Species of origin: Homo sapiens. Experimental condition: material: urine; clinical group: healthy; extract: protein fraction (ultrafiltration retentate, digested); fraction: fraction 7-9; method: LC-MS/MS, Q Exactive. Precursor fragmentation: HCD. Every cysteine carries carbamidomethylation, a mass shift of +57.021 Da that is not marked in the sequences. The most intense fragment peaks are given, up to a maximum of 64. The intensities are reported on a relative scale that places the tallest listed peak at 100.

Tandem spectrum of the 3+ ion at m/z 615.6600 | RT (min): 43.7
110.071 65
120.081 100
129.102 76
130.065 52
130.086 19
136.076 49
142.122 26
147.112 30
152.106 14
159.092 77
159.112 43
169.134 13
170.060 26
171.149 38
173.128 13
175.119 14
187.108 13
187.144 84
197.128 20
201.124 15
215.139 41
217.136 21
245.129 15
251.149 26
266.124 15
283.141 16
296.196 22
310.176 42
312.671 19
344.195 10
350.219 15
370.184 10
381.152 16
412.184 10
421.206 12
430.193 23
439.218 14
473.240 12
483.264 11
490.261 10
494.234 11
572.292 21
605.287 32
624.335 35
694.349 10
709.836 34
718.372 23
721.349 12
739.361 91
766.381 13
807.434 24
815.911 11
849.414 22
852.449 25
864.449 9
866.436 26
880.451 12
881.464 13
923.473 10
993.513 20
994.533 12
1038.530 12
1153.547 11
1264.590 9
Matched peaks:
- 147.11: y1
- 310.18: y2
- 439.22: y3
- 624.34: y5
- 312.67: y5^2+
- 739.36: y6
- 370.18: y6^2+
- 852.45: y7
- 1038.53: y8
- 1153.55: y9
- 709.84: y11^2+
- 766.38: y12^2+
- 815.91: y13^2+
- 866.44: y14^2+
- 215.14: b2
- 807.43: b7
- 993.51: b8
- 129.10: y1-H2O
- 130.09: y1-NH3
- 421.21: y3-H2O
- 721.35: y6-H2O
- 1264.59: y10-NH3
- 197.13: b2-H2O
- 296.20: b3-H2O
- 187.14: a2
- 173.13: TV-CO internal
- 201.12: TV internal
- 251.15: LH internal
- 266.12: HQ internal
- 350.22: VLH internal
- 381.15: HQD internal
- 430.19: N[Deamidated]GKE internal
- 494.23: LHQD internal
- 110.07: H immonium
- 136.08: Y immonium
- 159.09: W immonium
Best match: LTVLHQDWLN[Deamidated]GKEYK [90%]
Modified residues: deamidation on N10; Elemental formula: C85H129N21O25; Calculated mass: 1843.9468 Da; Precursor error: +6.1 ppm; Share of listed intensity explained: 63%; Residues the ladder does not order: H5-Q6, G11-K12